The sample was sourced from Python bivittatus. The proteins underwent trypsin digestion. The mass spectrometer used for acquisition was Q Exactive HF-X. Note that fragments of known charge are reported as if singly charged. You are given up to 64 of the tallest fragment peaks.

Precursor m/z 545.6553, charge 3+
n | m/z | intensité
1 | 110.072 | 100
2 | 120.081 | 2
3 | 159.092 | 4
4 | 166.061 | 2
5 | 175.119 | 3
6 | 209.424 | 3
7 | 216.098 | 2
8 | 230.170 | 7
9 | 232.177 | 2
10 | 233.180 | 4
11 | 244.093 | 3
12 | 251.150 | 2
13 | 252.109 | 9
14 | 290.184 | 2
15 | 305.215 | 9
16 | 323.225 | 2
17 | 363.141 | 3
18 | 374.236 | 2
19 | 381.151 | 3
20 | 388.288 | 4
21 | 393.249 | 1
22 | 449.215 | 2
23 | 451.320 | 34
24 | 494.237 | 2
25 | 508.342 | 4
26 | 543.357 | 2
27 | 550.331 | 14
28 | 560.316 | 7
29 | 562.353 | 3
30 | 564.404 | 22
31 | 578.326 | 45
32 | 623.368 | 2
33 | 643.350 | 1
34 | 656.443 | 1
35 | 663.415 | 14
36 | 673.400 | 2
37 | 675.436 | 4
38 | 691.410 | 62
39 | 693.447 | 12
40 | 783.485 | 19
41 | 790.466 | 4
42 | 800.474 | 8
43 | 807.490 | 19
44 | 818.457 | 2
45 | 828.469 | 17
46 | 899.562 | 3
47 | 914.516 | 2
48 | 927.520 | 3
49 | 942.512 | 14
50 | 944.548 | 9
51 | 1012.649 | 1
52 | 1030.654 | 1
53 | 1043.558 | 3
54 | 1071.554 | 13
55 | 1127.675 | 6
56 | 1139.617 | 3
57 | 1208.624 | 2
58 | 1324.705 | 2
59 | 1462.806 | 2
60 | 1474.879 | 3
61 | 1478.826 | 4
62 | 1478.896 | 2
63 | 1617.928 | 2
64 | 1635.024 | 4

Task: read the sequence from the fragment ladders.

Precursor neutral mass is 1633.944 Da (m/z 545.6553, charge state 3+).

Start at 19.018 (water plus a proton) and follow the y series from the C-terminus:
y1 451.320: +432.302 = K(+304.21)
y2 564.404: +113.084 = L/I
y3 693.447: +129.043 = E
y4 807.490: +114.043 = N
y5 944.548: +137.058 = H
Subtract the last y ion from the whole peptide (MH+): 690.40 = residues left unassigned

b series, N-terminal end first, starting from the mass of a proton (1.007):
b2 578.326: +577.319 = a mass that would fit C(+57.02) + L/I, or S + W, after taking off the terminal +304.21
b3 691.410: +113.084 = L/I
b4 828.469: +137.059 = H
b5 942.512: +114.043 = N
b6 1071.554: +129.042 = E
Beyond the last b ion, up to the whole peptide (MH+, less water): 545.39 = a mass that would fit K(+304.21) + L/I

Combined: <gap 577.319>LHNELK[+304.2071]. These steps give only the mass of each gap. Any L could be I.

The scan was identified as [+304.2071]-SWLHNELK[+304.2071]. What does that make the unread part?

[+304.2071]-SW weighs 577.318, for the gap of 577.319.
Its calculated mass is 1633.944 Da, and the precursor gives 1633.944.

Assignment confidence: 99%
Ion assignments: 110.072: imm H, 159.092: imm W, 216.098: internal NE-CO, 244.093: internal NE, 251.150: internal LH, 252.109: internal HN, 305.215: whole tag, 363.141: internal HNE-H2O, 381.151: internal HNE, 451.320: y(1), 494.237: internal LHNE, 550.331: a(2), 560.316: b(2)-H2O, 564.404: y(2), 578.326: b(2), 663.415: a(3), 673.400: b(3)-H2O, 675.436: y(3)-H2O, 691.410: b(3), 693.447: y(3), 790.466: y(4)-NH3, 800.474: a(4), 807.490: y(4), 828.469: b(4), 914.516: a(5), 927.520: y(5)-NH3, 942.512: b(5), 944.548: y(5), 1043.558: a(6), 1071.554: b(6)